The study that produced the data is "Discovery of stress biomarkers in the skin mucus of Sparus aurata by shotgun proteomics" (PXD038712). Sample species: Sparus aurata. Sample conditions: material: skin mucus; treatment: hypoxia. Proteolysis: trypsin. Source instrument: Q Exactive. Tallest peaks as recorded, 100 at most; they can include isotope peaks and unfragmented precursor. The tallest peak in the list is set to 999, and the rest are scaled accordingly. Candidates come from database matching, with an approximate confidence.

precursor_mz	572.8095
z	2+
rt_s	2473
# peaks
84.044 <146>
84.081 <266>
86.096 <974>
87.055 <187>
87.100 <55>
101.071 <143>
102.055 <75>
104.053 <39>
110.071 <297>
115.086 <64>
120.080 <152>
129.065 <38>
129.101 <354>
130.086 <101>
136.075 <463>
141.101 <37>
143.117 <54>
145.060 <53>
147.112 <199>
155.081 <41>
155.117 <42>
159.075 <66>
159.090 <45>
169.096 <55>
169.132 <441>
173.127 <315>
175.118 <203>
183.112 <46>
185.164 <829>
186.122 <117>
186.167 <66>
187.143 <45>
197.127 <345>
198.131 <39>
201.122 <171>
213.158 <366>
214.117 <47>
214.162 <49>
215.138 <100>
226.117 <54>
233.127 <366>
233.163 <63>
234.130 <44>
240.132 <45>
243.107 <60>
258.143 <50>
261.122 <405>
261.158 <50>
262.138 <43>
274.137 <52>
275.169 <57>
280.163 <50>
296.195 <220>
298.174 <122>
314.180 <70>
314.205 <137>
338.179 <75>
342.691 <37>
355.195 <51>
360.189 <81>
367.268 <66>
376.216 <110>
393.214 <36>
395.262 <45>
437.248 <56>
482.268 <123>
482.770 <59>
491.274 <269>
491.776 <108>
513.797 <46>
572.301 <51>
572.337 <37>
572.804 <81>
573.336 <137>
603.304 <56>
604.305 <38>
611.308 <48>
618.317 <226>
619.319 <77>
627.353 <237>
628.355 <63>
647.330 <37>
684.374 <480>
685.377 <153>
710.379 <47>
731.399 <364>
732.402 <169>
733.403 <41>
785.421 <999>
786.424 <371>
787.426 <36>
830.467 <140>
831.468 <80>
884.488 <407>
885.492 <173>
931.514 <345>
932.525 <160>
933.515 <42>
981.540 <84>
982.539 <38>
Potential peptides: {"YPVTGPANAVR": "99%"}
Mods: none
Calculated mass: 1143.6037 Da
Precursor error: +0.7 ppm
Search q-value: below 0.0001
Neutral mass: 1143.604 Da
Residues the ladder does not order: P6-V10
Assigned peaks: imm. N (87.06), imm. Y (136.08), y1 (175.12), int(GPA) (226.12), a2 (233.13), a2 isotope (234.13), int(VTG-H2O) (240.13), int(VTG) (258.14), b2 (261.12), int(PVT-H2O) (280.16), int(PVT) (298.17), y6++ (314.18), y7++ (342.69), int(PVTG) (355.20), b3 (360.19), y8++ (393.21), y10-H2O++ (482.27), y10-H2O++ isotope (482.77), y10++ (491.27), y10++ isotope (491.78), precursor++ (572.80), y6 (627.35), y6 isotope (628.36), y7 (684.37), y7 isotope (685.38), y8 (785.42), y8 isotope (786.42), y8 2nd isotope (787.43), y9 (884.49), y9 isotope (885.49), y10 (981.54), y10 isotope (982.54)
Probable second peptide in the scan: VLTVINQTQK (2+), giving y1 (147.11), b2 (213.16), y2 (275.17), b3 (314.21), y3 (376.22), y5 (618.32), y6 (731.40), y7 (830.47), y8 (931.51)